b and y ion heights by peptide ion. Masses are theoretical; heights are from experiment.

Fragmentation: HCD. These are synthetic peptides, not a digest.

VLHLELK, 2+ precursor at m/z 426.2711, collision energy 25
147.113 (rel. int. 12) = y1
213.160 (rel. int. 15) = b2
260.197 (rel. int. 28) = y2
296.676 (rel. int. 1) = b5²⁺
320.195 (rel. int. 100) = y5²⁺
350.219 (rel. int. 19) = b3
353.218 (rel. int. 1) = b6²⁺
376.737 (rel. int. 46) = y6²⁺
389.239 (rel. int. 7) = y3
463.303 (rel. int. 5) = b4
502.324 (rel. int. 24) = y4
592.345 (rel. int. 21) = b5
639.382 (rel. int. 79) = y5
705.429 (rel. int. 7) = b6
752.466 (rel. int. 14) = y6

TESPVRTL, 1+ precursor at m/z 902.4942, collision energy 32
231.098 (rel. int. 3) = b2
233.150 (rel. int. 2) = y2
318.130 (rel. int. 7) = b3
389.251 (rel. int. 5) = y3
415.182 (rel. int. 4) = b4
514.251 (rel. int. 5) = b5
585.372 (rel. int. 13) = y5
670.352 (rel. int. 27) = b6
672.404 (rel. int. 100) = y6
771.400 (rel. int. 14) = b7
801.446 (rel. int. 6) = y7

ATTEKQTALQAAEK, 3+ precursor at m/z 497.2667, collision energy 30
147.113 (rel. int. 24) = y1
173.092 (rel. int. 31) = b2
273.648 (rel. int. 4) = y5²⁺
276.155 (rel. int. 9) = y2
330.190 (rel. int. 8) = y6²⁺
347.193 (rel. int. 13) = y3
380.695 (rel. int. 6) = b7²⁺
416.214 (rel. int. 5) = b8²⁺
418.230 (rel. int. 38) = y4
531.277 (rel. int. 6) = b5
536.785 (rel. int. 3) = b10²⁺
544.309 (rel. int. 18) = y10²⁺
546.288 (rel. int. 44) = y5
608.830 (rel. int. 10) = y11²⁺
659.354 (rel. int. 100) = y12²⁺
659.372 (rel. int. 100) = y6
709.878 (rel. int. 15) = y13²⁺
730.409 (rel. int. 18) = y7
760.384 (rel. int. 12) = b7
944.505 (rel. int. 3) = b9
959.516 (rel. int. 12) = y9
1087.611 (rel. int. 2) = y10

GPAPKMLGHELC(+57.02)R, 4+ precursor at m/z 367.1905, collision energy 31
155.081 (rel. int. 42) = b2
175.119 (rel. int. 61) = y1
226.119 (rel. int. 13) = b3
335.150 (rel. int. 31) = y2
357.671 (rel. int. 69) = y5²⁺
381.864 (rel. int. 5) = y9³⁺
386.182 (rel. int. 66) = y6²⁺
414.214 (rel. int. 91) = y10³⁺
437.894 (rel. int. 26) = y11³⁺
442.724 (rel. int. 54) = y7²⁺
448.234 (rel. int. 73) = y3
508.244 (rel. int. 44) = y8²⁺
572.292 (rel. int. 61) = y9²⁺
577.276 (rel. int. 100) = y4
620.818 (rel. int. 24) = y10²⁺
714.335 (rel. int. 16) = y5
771.357 (rel. int. 65) = y6
884.441 (rel. int. 41) = y7
1015.481 (rel. int. 18) = y8

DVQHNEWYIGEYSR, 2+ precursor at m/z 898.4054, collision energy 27
175.119 (rel. int. 12) = y1
425.214 (rel. int. 12) = y3
480.220 (rel. int. 17) = b4
611.278 (rel. int. 49) = y5
723.306 (rel. int. 32) = b6
724.362 (rel. int. 11) = y6
727.328 (rel. int. 100) = y11²⁺
791.358 (rel. int. 19) = y12²⁺
840.892 (rel. int. 35) = y13²⁺
887.426 (rel. int. 32) = y7
1072.448 (rel. int. 12) = b8
1073.505 (rel. int. 51) = y8
1185.532 (rel. int. 13) = b9
1316.591 (rel. int. 63) = y10
1453.650 (rel. int. 38) = y11

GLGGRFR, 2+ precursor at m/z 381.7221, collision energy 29
171.113 (rel. int. 41) = b2
175.119 (rel. int. 100) = y1
296.669 (rel. int. 11) = y5²⁺
322.187 (rel. int. 27) = y2
353.211 (rel. int. 12) = y6²⁺
441.257 (rel. int. 8) = b5
588.325 (rel. int. 33) = b6
592.331 (rel. int. 35) = y5

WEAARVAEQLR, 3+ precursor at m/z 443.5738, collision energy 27
175.119 (rel. int. 4) = y1
208.634 (rel. int. 1) = y3²⁺
273.156 (rel. int. 1) = y4²⁺
288.203 (rel. int. 1) = y2
307.656 (rel. int. 1) = b5²⁺
308.674 (rel. int. 1) = y5²⁺
316.129 (rel. int. 6) = b2
357.190 (rel. int. 1) = b6²⁺
387.166 (rel. int. 1) = b3
392.709 (rel. int. 1) = b7²⁺
416.262 (rel. int. 3) = y3
436.259 (rel. int. 1) = y7²⁺
457.230 (rel. int. 1) = b8²⁺
471.778 (rel. int. 12) = y8²⁺
507.296 (rel. int. 83) = y9²⁺
521.259 (rel. int. 1) = b9²⁺
545.304 (rel. int. 2) = y4
571.817 (rel. int. 100) = y10²⁺
616.341 (rel. int. 2) = y5
715.410 (rel. int. 1) = y6

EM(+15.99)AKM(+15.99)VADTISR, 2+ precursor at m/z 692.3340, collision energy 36
175.119 (rel. int. 24) = y1
262.151 (rel. int. 11) = y2
277.085 (rel. int. 25) = b2
348.122 (rel. int. 5) = b3
375.235 (rel. int. 4) = y3
476.283 (rel. int. 75) = y4
518.776 (rel. int. 15) = y9²⁺
554.295 (rel. int. 5) = y10²⁺
591.310 (rel. int. 24) = y5
662.347 (rel. int. 87) = y6
761.415 (rel. int. 100) = y7
908.451 (rel. int. 53) = y8
1036.546 (rel. int. 3) = y9
1107.583 (rel. int. 6) = y10

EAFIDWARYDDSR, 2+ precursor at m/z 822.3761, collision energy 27
175.119 (rel. int. 3) = y1
201.087 (rel. int. 1) = b2
262.151 (rel. int. 100) = y2
348.155 (rel. int. 3) = b3
377.178 (rel. int. 15) = y3
534.747 (rel. int. 31) = y8²⁺
576.266 (rel. int. 1) = b5
592.260 (rel. int. 1) = y9²⁺
655.268 (rel. int. 2) = y5
722.336 (rel. int. 1) = y11²⁺
757.855 (rel. int. 9) = y12²⁺
1068.486 (rel. int. 1) = y8
1267.574 (rel. int. 8) = b10
1382.601 (rel. int. 40) = b11

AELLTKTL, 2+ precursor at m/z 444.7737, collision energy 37
132.102 (rel. int. 13) = y1
201.087 (rel. int. 100) = b2
233.150 (rel. int. 14) = y2
314.171 (rel. int. 12) = b3
361.245 (rel. int. 26) = y3
462.292 (rel. int. 23) = y4
575.376 (rel. int. 11) = y5
688.460 (rel. int. 4) = y6

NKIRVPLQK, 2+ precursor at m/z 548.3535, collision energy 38
147.113 (rel. int. 98) = y1
243.145 (rel. int. 22) = b2
275.171 (rel. int. 22) = y2
306.203 (rel. int. 12) = b5²⁺
354.729 (rel. int. 8) = b6²⁺
356.229 (rel. int. 13) = b3
411.271 (rel. int. 11) = b7²⁺
485.308 (rel. int. 25) = y4
491.332 (rel. int. 9) = y8²⁺
512.330 (rel. int. 37) = b4
611.399 (rel. int. 36) = b5
708.452 (rel. int. 9) = b6
740.478 (rel. int. 32) = y6
821.536 (rel. int. 100) = b7
853.562 (rel. int. 67) = y7
949.594 (rel. int. 48) = b8